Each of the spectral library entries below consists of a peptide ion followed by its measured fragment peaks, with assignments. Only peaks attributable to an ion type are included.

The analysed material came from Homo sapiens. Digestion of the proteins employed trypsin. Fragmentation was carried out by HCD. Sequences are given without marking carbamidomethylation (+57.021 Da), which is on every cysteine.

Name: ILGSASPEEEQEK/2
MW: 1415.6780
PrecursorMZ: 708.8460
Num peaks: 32
129.103 7 y1-H2O
145.061 4 int(GS)
147.113 8 y1
171.114 4 int(LG)
198.088 8 int(GSA-H2O)
199.181 100 a2
216.098 5 int(GSA)
227.176 41 b2
258.109 5 int(EQ)
258.145 9 y2-H2O
284.197 11 b3
303.130 5 int(GSAS)
329.183 8 int(LGSA)
353.219 5 b4-H2O
356.146 6 int(PEE)
386.204 5 y3-H2O
387.192 6 y3-NH3
404.216 8 y3
444.702 14 y7 2+
488.216 4 y8 2+
533.258 11 y4
613.250 6 int(PEEEQ)
662.300 11 y5
742.292 6 int(PEEEQE)
791.343 5 y6
888.396 77 y7
975.429 39 y8
1046.465 18 y9
1133.498 11 y10
1172.508 9 y11-H2O
1190.519 74 y11
1303.604 8 y12
Estimated probability: 99%

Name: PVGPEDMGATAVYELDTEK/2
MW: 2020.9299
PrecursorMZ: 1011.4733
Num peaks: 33
147.113 27 y1
155.082 23 int(GP)
169.134 83 a2
197.129 30 b2
227.103 21 int(PE)
254.150 31 b3
258.147 15 y2-H2O
276.157 16 y2
284.125 28 int(GPE)
342.130 36 int(PED)
377.203 49 y3
399.151 50 int(GPED)
480.250 29 b5
492.231 45 y4
530.193 19 int(PEDMG)
577.263 18 b6-H2O
595.273 39 b6
605.317 48 y5
734.358 41 y6
884.903 20 y16 2+
885.402 25 y16 2+ isotope
897.422 83 y7
913.419 20 y17 2+
996.489 41 y8
1002.479 13 precursor-H2O 2+
1026.464 14 b11
1067.525 48 y9
1125.527 28 b12
1168.576 64 y10
1239.615 33 y11
1296.635 100 y12
1427.674 47 y13
1542.706 32 y14
Estimated probability: 99%

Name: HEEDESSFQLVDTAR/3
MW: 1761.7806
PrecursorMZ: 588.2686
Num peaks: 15
175.119 52 y1
267.109 22 b2
276.134 18 int(FQ)
347.204 63 y3
462.232 63 y4
511.179 28 b4
561.300 100 y5
640.222 25 b5
674.384 94 y6
709.246 21 b6-H2O
785.421 29 y7-NH3
796.275 66 b7-H2O
802.443 33 y7
814.285 39 b7
1089.411 23 b9
Estimated probability: 99%

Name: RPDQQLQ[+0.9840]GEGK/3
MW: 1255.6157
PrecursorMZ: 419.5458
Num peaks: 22
101.072 46 Imm-Q
102.056 46 Imm-E
112.087 22 Imm-R-NH3
129.103 100 y1-H2O
130.087 43 y1-NH3
147.113 68 y1
186.124 19 y2-H2O
187.072 17 int(Q[+0.9840]G)
204.135 85 y2
244.094 15 int(DQ)
249.128 19 b4 2+
254.162 78 b2
315.169 17 y3-H2O
351.178 23 b3-H2O
369.189 67 b3
390.199 65 y4
497.249 57 b4
501.233 49 y5-H2O
519.244 64 y5
597.310 24 a5
625.307 71 b5
632.328 30 y6
Estimated probability: 99%

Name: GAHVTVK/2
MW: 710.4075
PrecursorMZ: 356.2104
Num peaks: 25
72.082 58 Imm-V
84.082 100 Imm-K-NH3
101.072 31 a2
110.072 77 Imm-H
129.067 11 b2
129.103 89 y1-H2O
130.087 81 y1-NH3
147.113 88 y1
173.129 8 int(VT-CO)
183.113 7 int(VT-H2O)
201.123 9 int(VT)
209.140 14 int(HV-CO)
237.137 22 int(HV)
246.182 12 y2
248.116 21 b3-H2O
266.126 42 b3
292.183 44 y5 2+
320.172 9 int(HVT-H2O)
337.199 8 a4
338.182 12 int(HVT)
347.230 15 y3
365.193 16 b4
446.298 15 y4
448.232 21 b5-H2O
466.242 16 b5
Estimated probability: 99%

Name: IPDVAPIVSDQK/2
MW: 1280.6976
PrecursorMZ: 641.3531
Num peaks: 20
101.072 15 Imm-Q
129.103 52 y1-H2O
130.087 23 y1-NH3
147.113 41 y1
183.150 20 a2
211.145 15 b2
258.145 19 y2-NH3
275.171 17 y2
312.156 55 int(PDV)
326.172 18 b3
383.194 44 int(PDVA)
397.247 13 int(PIVS)
477.232 22 y4
576.302 19 y5
584.817 32 y11 2+
632.349 12 precursor-H2O 2+
786.438 100 y7
857.477 38 y8
956.549 15 y9
1071.568 20 y10
Estimated probability: 90%